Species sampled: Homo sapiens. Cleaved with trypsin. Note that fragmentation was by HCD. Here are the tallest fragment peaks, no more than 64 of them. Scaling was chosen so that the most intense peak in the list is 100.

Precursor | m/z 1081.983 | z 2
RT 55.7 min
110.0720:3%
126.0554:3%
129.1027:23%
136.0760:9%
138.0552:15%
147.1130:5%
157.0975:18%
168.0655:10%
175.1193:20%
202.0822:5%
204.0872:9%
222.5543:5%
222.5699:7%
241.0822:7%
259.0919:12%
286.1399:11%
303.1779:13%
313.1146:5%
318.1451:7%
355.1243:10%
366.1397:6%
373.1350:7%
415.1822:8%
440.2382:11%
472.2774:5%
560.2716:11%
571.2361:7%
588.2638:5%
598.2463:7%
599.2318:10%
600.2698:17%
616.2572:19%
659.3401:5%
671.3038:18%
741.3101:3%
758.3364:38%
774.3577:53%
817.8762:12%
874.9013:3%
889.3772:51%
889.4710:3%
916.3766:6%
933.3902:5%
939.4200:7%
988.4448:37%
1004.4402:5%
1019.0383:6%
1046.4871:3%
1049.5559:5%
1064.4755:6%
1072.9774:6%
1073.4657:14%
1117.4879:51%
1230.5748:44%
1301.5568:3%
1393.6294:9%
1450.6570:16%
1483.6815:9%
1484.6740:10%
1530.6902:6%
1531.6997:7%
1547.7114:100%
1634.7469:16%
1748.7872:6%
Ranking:
1) GVEENSPGYLEVMSAC(+57.02)HQR, probability 99%
Mods: carbamidomethylation on C16
Explained intensity: 86%
Species: Homo sapiens
Observed mass: 2161.951 Da
Stretches of unproven order: G1-V2
Peaks accounted for: [(110.0720, "imm H"), (129.1027, "a2"), (136.0760, "imm Y"), (157.0975, "b2"), (175.1193, "y1"), (202.0822, "NS internal"), (241.0822, "EE-H2O internal"), (259.0919, "EE internal"), (286.1399, "b3"), (303.1779, "y2"), (318.1451, "PGY internal"), (355.1243, "EEN-H2O internal"), (373.1350, "EEN internal"), (415.1822, "b4"), (440.2382, "y3"), (560.2716, "PGYLE internal"), (588.2638, "a6"), (598.2463, "b6-H2O"), (599.2318, "b6-NH3"), (600.2698, "y4"), (616.2572, "b6"), (659.3401, "PGYLEV internal"), (671.3038, "y5"), (741.3101, "y6-NH3"), (758.3364, "y6"), (774.3577, "y13(2+)"), (817.8762, "y14(2+)"), (874.9013, "y15(2+)"), (889.3772, "y7"), (916.3766, "b9-NH3"), (933.3902, "b9"), (939.4200, "y16(2+)"), (988.4448, "y8"), (1046.4871, "b10"), (1072.9774, "prec-H2O(2+)"), (1073.4657, "prec-NH3(2+)"), (1117.4879, "y9"), (1230.5748, "y10"), (1393.6294, "y11"), (1450.6570, "y12"), (1530.6902, "y13-NH3"), (1531.6997, "y13-NH3 isotope"), (1547.7114, "y13"), (1634.7469, "y14"), (1748.7872, "y15")]